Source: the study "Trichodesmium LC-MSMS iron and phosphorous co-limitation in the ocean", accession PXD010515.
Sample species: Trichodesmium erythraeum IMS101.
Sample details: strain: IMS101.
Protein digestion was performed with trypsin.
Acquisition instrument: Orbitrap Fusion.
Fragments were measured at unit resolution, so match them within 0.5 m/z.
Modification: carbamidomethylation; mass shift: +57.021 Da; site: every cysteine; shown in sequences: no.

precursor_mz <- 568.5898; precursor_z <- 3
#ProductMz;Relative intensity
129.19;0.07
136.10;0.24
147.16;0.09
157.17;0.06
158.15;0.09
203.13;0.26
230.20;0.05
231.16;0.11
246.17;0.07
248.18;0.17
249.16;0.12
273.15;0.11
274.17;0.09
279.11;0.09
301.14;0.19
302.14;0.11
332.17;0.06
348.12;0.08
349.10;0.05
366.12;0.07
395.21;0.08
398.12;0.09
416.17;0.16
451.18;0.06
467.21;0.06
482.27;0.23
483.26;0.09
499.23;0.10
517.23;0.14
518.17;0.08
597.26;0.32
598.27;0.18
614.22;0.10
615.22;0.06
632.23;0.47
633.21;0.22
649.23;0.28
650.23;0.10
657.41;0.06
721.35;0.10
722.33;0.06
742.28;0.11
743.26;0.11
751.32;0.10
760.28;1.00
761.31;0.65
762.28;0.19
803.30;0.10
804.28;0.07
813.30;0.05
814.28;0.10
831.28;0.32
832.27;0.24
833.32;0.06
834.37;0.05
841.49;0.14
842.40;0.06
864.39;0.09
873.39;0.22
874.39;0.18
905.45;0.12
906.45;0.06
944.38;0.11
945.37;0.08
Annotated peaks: 147.16 -> y1; 248.18 -> y2; 395.21 -> y3; 482.27 -> y4; 597.26 -> y5; 873.39 -> y7; 301.14 -> b2; 517.23 -> b4; 632.23 -> b5; 831.28 -> b7; 129.19 -> y1-H2O; 230.20 -> y2-H2O; 231.16 -> y2-NH3; 398.12 -> b3-H2O; 499.23 -> b4-H2O; 614.22 -> b5-H2O; 813.30 -> b7-H2O; 273.15 -> a2; 416.17 -> b3 or b7 2+; 742.28 -> b6-H2O or y6-H2O; 743.26 -> b6-NH3 or y6-NH3; 760.28 -> b6 or y6; 944.38 -> b8 or y8; 136.10 -> Imm-Y; 483.26 -> y4 13C; 633.21 -> b5 13C
Shortlist: {"HYDTDQALYDSFTK": "high, 99%"}
Formula: C76H106N18O27 | Precursor error: +0.1 ppm | Matched intensity: 53% | Backbone bonds with an ion: 9 of 13 | Protein match: Extracellular solute-binding protein, family 1 (Tery_3377, Q10Z45) | Location: 43-56 | Measured neutral mass: 1702.748 Da | Stretches of unproven order: H1-Y2, D3-T4, Q6-A7, L8-Y9